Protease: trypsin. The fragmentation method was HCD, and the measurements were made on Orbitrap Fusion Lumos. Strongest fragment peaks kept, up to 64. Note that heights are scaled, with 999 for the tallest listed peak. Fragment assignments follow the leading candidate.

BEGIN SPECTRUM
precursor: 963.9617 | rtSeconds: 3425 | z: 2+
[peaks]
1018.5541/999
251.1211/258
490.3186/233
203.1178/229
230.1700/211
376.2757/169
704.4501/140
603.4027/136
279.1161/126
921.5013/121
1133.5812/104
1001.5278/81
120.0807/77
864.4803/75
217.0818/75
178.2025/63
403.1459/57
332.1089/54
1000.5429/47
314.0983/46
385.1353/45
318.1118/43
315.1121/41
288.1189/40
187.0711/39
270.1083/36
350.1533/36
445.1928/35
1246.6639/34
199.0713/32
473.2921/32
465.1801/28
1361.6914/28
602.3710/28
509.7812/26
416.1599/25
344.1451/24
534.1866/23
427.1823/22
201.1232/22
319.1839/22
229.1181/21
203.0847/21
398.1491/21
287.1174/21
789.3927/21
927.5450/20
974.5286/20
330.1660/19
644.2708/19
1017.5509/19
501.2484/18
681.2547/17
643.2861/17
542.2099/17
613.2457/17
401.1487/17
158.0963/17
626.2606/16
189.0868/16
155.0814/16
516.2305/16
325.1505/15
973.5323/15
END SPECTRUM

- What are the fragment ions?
    376.2757 y1+
  490.3186 y2+
  603.4027 y3+
  704.4501 y4+
  864.4803 y5+
  921.5013 y6+
  1018.5541 y7+
  509.7812 y7++
  1133.5812 y8+
  1246.6639 y9+
  1361.6914 y10+
  789.3927 y12++
  279.1161 b2+
  350.1533 b3+
  465.1801 b4+
  681.2547 b6+
  473.2921 y2-NH3+
  1000.5429 y7-H2O+
  1001.5278 y7-NH3+
  251.1211 a2+
  155.0814 internal PG
  187.0711 internal AD
  189.0868 internal DT-CO
  199.0713 internal DT-H2O
  201.1232 internal DL-CO
  203.0847 internal MA
  217.0818 internal DT
  229.1181 internal DL
  270.1083 internal DPG
  288.1189 internal ADT
  314.0983 internal DTD-H2O
  315.1121 internal PGC(cam)
  318.1118 internal MAD
  330.1660 internal TDL
  332.1089 internal DTD
  344.1451 internal DLD
  403.1459 internal ADTD
  416.1599 internal PGC(cam)T
  445.1928 internal DTDL
  643.2861 internal PGC(cam)TLN
  120.0807 imm F
  230.1700 tag ion

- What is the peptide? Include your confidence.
  FMADTDLDPGC(cam)TLNK(tmt) - 99%

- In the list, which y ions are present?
  y1, y2, y3, y4, y5, y6, y7, y8, y9, y10 and y12.

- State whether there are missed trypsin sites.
  None.

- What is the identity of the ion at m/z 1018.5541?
  Peak m/z 1018.5541 -> y7+: the last 7 residues (PGCTLNK), charge 1+.